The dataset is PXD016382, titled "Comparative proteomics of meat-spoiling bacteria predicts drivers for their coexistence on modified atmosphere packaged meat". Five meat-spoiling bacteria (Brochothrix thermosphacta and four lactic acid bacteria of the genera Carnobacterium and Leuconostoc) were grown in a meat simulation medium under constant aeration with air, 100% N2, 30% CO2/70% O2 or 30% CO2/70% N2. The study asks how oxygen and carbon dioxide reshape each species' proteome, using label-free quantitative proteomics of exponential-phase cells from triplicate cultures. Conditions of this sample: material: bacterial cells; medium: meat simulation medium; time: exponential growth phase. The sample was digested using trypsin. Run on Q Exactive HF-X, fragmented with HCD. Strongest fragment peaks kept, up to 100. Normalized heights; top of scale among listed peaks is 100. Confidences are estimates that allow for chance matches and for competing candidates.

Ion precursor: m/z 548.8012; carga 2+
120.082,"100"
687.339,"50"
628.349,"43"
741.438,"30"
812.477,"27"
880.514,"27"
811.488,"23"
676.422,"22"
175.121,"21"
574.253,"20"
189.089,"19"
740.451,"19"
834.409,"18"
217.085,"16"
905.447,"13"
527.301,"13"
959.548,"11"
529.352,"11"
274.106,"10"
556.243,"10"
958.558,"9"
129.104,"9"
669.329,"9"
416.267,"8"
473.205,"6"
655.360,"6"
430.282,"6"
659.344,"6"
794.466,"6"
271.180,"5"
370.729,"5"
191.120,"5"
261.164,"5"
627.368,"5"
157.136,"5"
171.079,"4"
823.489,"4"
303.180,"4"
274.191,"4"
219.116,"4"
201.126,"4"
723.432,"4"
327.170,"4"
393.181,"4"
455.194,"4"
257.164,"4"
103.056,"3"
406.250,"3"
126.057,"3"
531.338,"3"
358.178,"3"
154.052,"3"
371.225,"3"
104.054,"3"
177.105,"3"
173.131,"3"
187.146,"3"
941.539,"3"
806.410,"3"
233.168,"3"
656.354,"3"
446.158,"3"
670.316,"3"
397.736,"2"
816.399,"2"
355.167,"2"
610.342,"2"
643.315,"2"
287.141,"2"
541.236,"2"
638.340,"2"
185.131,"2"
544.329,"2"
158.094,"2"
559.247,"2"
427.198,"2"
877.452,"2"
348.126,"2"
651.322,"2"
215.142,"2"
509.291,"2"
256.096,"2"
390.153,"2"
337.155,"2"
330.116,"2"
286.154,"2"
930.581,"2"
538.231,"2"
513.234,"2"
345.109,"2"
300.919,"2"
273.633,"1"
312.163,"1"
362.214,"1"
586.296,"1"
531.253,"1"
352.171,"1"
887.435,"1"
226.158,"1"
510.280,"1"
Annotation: y1 (175.121) | y2 (303.180) | y3 (416.267) | y4 (529.352) | y5 (676.422) | y6 (823.489) | y7 (880.514) | b2 (217.085) | b3 (274.106) | y1-NH3 (158.094) | y2-NH3 (286.154) | b3-H2O (256.096) | b8-NH3 (905.447) | a2 (189.089) | internal GFF (352.171) | immonium F (120.082)
Best hit: SEGFFLIQR (confidence 99%)
Modifications: none; Precursor error: +15.1 ppm; Intensity explained: 35%; Backbone bonds with an ion: 7 of 8; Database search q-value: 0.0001; Precursor neutral mass: 1095.588 Da; Order not fixed by the main ion series: S1-E2